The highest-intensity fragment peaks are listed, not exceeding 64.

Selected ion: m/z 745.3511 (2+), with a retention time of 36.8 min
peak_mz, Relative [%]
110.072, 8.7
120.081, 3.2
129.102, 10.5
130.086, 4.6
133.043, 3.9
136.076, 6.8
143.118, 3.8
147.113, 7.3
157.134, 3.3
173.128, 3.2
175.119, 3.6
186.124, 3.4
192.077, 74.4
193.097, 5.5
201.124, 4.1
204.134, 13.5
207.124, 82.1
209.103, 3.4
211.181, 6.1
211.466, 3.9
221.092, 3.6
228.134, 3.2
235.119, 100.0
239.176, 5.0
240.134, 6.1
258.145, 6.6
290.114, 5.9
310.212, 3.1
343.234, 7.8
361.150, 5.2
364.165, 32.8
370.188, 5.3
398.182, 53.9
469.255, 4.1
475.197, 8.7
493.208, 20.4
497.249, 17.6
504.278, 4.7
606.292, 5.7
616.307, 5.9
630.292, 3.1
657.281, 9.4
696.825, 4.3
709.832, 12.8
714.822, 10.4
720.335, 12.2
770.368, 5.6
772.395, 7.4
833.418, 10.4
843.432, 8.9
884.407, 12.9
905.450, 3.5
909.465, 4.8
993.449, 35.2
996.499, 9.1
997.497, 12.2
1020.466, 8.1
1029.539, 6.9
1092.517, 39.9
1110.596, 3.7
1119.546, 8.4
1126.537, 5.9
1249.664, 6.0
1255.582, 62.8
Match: [Delta:H(2)C(2)]-AHYVC[Carbamidomethyl]LNIEC[Carbamidomethyl]GK
Confidence: 85%
Share of listed intensity explained: 70%
Cleavages seen: 11 of 11
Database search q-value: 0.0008
Source protein: Small ribosomal subunit protein bS6 (rpsF, Q0K9E5)
Protein's organism: Cupriavidus necator
Identified fragments: immonium H (110.072), y1-H2O (129.102), y1-NH3 (130.086), immonium C(cam) (133.043), immonium Y (136.076), y1 (147.113), y2-H2O (186.124), y2 (204.134), a2 (207.124), LN internal (228.134), b2 (235.119), y3 (364.165), a3 (370.188), b3 (398.182), a4 (469.255), y4-H2O (475.197), y4 (493.208), b4 (497.249), y5 (606.292), b5 (657.281), y11++ (696.825), y6 (720.335), b6 (770.368), y7 (833.418), b7 (884.407), y8 (993.449), b8 (997.497), y9 (1092.517), b9 (1126.537), y10 (1255.582)

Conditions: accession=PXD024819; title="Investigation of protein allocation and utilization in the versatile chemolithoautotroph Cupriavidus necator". Taxon: Cupriavidus necator H16. Conditions of this sample: strain: H16 (DSM 428); genome: GCA_000009285.2; material: whole cells; setting: chemostat steady state; medium: minimal medium, ammonium limitation (fructose carbon source); dilution rate: 0.25 per hour. Proteolysis: trypsin. Tandem mass spectra were obtained on Q Exactive HF by means of HCD fragmentation.